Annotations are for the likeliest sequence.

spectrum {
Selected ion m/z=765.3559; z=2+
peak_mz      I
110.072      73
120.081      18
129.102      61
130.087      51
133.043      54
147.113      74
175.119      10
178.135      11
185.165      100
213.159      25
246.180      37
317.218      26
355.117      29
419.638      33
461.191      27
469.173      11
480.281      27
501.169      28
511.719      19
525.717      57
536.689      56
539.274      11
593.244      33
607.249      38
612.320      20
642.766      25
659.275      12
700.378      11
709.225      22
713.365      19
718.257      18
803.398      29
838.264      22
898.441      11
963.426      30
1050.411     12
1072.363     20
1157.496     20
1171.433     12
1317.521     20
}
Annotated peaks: y1+ +K 147.113, y2+ +V 246.180, y3+ +A 317.218, y4+ +Y 480.281, y7+ +GHE 803.398, y8+ +C[Carbamidomethyl] 963.426, y10+ +GH 1157.496, y11+ +C[Carbamidomethyl] 1317.521, y11++ 659.275, b2+ +LV 213.159, b8++ 461.191, b9+ +E 1050.411, b9++ 525.717, b10++ +Y 607.249, b11++ +A 642.766, y1-H2O+ 129.102, y1-NH3+ 130.087, a2+ 185.165, internal-C[Carbamidomethyl]GH 355.117, H immonium 110.072, C(cam) immonium 133.043
Sequence: LVC[Carbamidomethyl]GHC[Carbamidomethyl]GHEYAVK
Estimated probability: 0.99
PTMs: carbamidomethylation on C3 and carbamidomethylation on C6 | Molecular formula: C65H100N20O19S2 | Bond coverage: 9 of 12 | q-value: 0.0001 | Protein: Multifunctional methyltransferase subunit trm112 (rmt-1, Q8X0S4) | Protein positions: 102-114 | Organism: Neurospora crassa | Neutral mass: 1528.697 Da | Order not fixed by the main ion series: L1-V2, G4-H5, G7-H8

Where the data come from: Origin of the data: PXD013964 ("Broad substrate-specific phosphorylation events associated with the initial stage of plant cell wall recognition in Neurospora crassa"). The biological material was derived from Neurospora crassa. Sample conditions: strain: FGSC 2489; genotype: wild type; medium: Vogel's salts, pre-grown on 2% sucrose; treatment: glucomannodextrins; dose: 2 mM; time: 2 minute. Digested with trypsin. Note that the instrument was Q Exactive.